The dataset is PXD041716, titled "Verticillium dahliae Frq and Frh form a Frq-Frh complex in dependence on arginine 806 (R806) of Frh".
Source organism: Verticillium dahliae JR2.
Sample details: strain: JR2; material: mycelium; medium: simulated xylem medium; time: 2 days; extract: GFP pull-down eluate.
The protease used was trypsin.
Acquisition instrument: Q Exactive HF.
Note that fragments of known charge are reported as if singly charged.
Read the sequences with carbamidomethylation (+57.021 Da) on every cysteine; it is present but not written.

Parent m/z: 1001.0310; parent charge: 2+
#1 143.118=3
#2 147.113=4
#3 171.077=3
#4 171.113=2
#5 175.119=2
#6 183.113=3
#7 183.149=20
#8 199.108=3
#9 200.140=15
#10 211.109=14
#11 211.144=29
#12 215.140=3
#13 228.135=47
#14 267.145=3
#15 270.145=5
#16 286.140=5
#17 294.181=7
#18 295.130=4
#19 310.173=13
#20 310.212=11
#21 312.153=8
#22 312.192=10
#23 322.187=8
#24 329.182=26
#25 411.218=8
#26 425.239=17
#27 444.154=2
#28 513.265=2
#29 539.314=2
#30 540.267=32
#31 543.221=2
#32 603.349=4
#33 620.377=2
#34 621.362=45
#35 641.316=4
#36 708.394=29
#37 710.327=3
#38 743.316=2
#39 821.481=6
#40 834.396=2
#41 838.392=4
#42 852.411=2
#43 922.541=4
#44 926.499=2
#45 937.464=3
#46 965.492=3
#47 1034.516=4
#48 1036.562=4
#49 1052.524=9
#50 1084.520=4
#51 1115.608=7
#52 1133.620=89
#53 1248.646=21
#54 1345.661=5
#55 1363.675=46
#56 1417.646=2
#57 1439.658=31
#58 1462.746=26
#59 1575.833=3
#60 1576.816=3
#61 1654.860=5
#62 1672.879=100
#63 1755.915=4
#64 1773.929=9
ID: NLTPLVDDPNTLSPLTYK (high, 99%)
Calculated mass: 2000.0466 Da; Backbone bonds with an ion: 14 of 17; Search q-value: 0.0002; Neutral mass: 2000.047 Da; Order not fixed by the main ion series: N1-L2, N10-T11, P14-L15
Fragment ions:
#1 143.118=3 ?
#2 147.113=4 y(1)
#3 171.077=3 ?
#4 171.113=2 int(TP-CO)
#5 175.119=2 ?
#6 183.113=3 ?
#7 183.149=20 int(PL-CO)
#8 199.108=3 int(TP)
#9 200.140=15 a(2)
#10 211.109=14 b(2)-NH3
#11 211.144=29 int(PL)
#12 215.140=3 int(LT)
#13 228.135=47 b(2)
#14 267.145=3 ?
#15 270.145=5 ?
#16 286.140=5 ?
#17 294.181=7 int(LTP-H2O)
#18 295.130=4 ?
#19 310.173=13 y(2)
#20 310.212=11 int(PLV)
#21 312.153=8 b(3)-NH3
#22 312.192=10 int(LTP)
#23 322.187=8 ?
#24 329.182=26 b(3)
#25 411.218=8 y(3)
#26 425.239=17 int(PLVD)
#27 444.154=2 ?
#28 513.265=2 int(PNTLS)
#29 539.314=2 b(5)
#30 540.267=32 int(PLVDD)
#31 543.221=2 ?
#32 603.349=4 y(5)-H2O
#33 620.377=2 b(6)-H2O
#34 621.362=45 y(5)
#35 641.316=4 ?
#36 708.394=29 y(6)
#37 710.327=3 ?
#38 743.316=2 ?
#39 821.481=6 y(7)
#40 834.396=2 ?
#41 838.392=4 ?
#42 852.411=2 ?
#43 922.541=4 ?
#44 926.499=2 ?
#45 937.464=3 ?
#46 965.492=3 b(9)
#47 1034.516=4 ?
#48 1036.562=4 y(9)
#49 1052.524=9 ?
#50 1084.520=4 ?
#51 1115.608=7 y(10)-H2O
#52 1133.620=89 y(10)
#53 1248.646=21 y(11)
#54 1345.661=5 y(12)-H2O
#55 1363.675=46 y(12)
#56 1417.646=2 ?
#57 1439.658=31 ?
#58 1462.746=26 y(13)
#59 1575.833=3 y(14)
#60 1576.816=3 ?
#61 1654.860=5 y(15)-H2O
#62 1672.879=100 y(15)
#63 1755.915=4 y(16)-H2O
#64 1773.929=9 y(16)